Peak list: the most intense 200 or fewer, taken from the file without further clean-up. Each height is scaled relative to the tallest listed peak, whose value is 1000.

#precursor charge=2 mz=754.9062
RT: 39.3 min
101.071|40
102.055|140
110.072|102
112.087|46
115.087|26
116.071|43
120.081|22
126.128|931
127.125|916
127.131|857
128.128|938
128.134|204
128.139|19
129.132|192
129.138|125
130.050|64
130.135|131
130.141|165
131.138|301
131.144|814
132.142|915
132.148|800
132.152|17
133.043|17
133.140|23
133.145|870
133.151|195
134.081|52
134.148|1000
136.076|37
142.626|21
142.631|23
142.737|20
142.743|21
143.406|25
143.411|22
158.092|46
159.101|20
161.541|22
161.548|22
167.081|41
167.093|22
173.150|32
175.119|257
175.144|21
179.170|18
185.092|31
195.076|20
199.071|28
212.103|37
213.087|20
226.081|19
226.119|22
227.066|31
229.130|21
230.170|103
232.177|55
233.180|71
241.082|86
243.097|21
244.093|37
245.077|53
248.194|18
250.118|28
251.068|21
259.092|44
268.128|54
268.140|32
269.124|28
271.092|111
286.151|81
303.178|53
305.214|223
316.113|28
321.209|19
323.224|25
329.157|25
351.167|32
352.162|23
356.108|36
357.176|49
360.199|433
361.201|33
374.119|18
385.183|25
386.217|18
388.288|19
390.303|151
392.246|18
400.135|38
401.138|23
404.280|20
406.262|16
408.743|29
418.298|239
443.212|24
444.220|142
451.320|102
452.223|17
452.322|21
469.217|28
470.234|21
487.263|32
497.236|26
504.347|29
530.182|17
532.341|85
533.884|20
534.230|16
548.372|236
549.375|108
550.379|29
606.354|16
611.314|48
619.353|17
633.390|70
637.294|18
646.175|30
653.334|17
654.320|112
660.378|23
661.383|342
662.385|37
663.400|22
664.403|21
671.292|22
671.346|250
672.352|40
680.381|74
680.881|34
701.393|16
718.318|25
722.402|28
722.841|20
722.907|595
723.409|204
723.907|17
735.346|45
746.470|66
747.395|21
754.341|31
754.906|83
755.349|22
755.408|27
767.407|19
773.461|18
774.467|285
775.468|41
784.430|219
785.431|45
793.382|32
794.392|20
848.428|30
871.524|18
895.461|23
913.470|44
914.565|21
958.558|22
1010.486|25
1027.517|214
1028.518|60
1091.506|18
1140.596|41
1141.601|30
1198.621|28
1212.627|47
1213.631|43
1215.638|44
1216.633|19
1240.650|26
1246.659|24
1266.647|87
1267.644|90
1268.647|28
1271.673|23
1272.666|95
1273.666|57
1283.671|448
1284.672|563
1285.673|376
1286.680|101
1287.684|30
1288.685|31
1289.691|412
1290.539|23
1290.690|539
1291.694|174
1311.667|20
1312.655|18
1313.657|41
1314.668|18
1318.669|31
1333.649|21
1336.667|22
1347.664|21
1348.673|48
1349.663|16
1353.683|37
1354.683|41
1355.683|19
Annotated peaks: imm(Q) = 101.071; imm(E) = 102.055; imm(R-NH3) = 112.087; tag reporter = 126.128; tag reporter = 127.125; tag reporter = 127.131; tag reporter = 128.128; tag reporter = 128.134; tag reporter = 128.139; tag reporter = 129.132; tag reporter = 129.138; tag reporter = 130.135; tag reporter = 130.141; tag reporter = 131.138; tag reporter = 131.144; tag reporter = 132.142; tag reporter = 132.148; tag reporter = 132.152; tag reporter = 133.140; tag reporter = 133.145; tag reporter = 133.151; tag reporter = 134.148; y1-NH3 = 158.092; y1 = 175.119; y2-NH3 = 286.151; y2 = 303.178; whole tag = 305.214; y3-CH4SO = 386.217; a1 = 390.303; b1 = 418.298; y4-CH4SO = 487.263; a2 = 504.347; b2 = 532.341; y4-NH3 = 534.230; a3 = 633.390; b3 = 661.383; b3 isotope = 662.385; y6-CH4SO = 671.346; y6-CH4SO isotope = 672.352; y6-NH3 = 718.318; prec-CH4SO++ = 722.907; prec-CH4SO++ isotope = 723.409; prec-CH4SO++ 2nd isotope = 723.907; y6 = 735.346; a4 = 746.470; prec++ = 754.906; prec++ isotope = 755.408; b4 = 774.467; b4 isotope = 775.468; y7-CH4SO = 784.430; y7-CH4SO isotope = 785.431; y7 = 848.428; b5 = 871.524; y8-CH4SO = 913.470; b6 = 958.558; y9-CH4SO = 1027.517; y9-CH4SO isotope = 1028.518; y9 = 1091.506
Top candidate: [TMTpro]-INELPSTM[Oxidation]QR
Estimated probability: 0.99
Lower-ranked matches: none
Modifications: a TMTpro tag on the N-terminus and oxidation on M8 | Calculated monoisotopic mass: 1507.7989 Da | Error: -0.7 ppm | Intensity explained: 63% | Cleavages seen: 8 of 9 | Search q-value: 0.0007 | Source protein: Protein numb homolog (NUMB, P49757) | Protein's organism: Homo sapiens | Measured neutral mass: 1507.798 Da | Stretches of unproven order: T7-M8

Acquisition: Organism: Homo sapiens. Experimental condition: strain: HEK293; material: cells; fraction: 8. The proteins underwent trypsin digestion. Mass spectrometer: Q Exactive. Fragmentation method: HCD.